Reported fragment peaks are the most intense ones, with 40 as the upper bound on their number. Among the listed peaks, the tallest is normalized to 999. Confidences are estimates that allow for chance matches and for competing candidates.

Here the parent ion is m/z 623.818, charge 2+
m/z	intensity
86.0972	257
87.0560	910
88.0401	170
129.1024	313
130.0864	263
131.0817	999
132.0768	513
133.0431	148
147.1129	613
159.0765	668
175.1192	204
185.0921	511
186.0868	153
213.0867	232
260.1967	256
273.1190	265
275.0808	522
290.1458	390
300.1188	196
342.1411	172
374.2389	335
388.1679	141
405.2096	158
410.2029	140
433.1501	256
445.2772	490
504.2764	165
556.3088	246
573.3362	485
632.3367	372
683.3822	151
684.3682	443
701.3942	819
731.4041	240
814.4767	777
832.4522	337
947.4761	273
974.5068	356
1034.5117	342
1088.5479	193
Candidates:
1. SANC[Carbamidomethyl]LQQANIK - high
Modifications: carbamidomethylation on C4
Intensity explained: 68%
Cleavages seen: 9 of 10
Protein: DNA-directed RNA polymerase subunit alpha (rpoA, Q1D748)
Location: 272-282
Protein's organism: Myxococcus xanthus
Interpreted peaks: imm L/I = 86.0972, imm N = 87.0560, y1-H2O = 129.1024, y1-NH3 = 130.0864, a2 = 131.0817, imm C(cam) = 133.0431, y1 = 147.1129, b2 = 159.0765, int(AN) = 186.0868, y2 = 260.1967, b3 = 273.1190, int(NC[Carbamidomethyl]) = 275.0808, y3 = 374.2389, int(NC[Carbamidomethyl]L) = 388.1679, b4 = 433.1501, y4 = 445.2772, y5-NH3 = 556.3088, y5 = 573.3362, y6-NH3 = 684.3682, y6 = 701.3942, y7 = 814.4767, y8 = 974.5068, y9 = 1088.5479
Likely co-fragmented peptide: DPSDTVQVTER [z=2] - y1 = 175.1192, b2 = 213.0867, b3 = 300.1188, y3 = 405.2096, y4 = 504.2764, y5 = 632.3367, y6 = 731.4041, y7 = 832.4522, y8 = 947.4761, y9 = 1034.5117

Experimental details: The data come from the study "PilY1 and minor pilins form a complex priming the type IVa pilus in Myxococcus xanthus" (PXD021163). Species sampled: Myxococcus xanthus DK 1622. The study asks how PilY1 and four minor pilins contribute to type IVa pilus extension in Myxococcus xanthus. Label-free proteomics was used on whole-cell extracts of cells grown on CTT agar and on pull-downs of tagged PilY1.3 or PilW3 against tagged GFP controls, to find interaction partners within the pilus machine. Digestion: trypsin. Acquisition instrument: Q Exactive.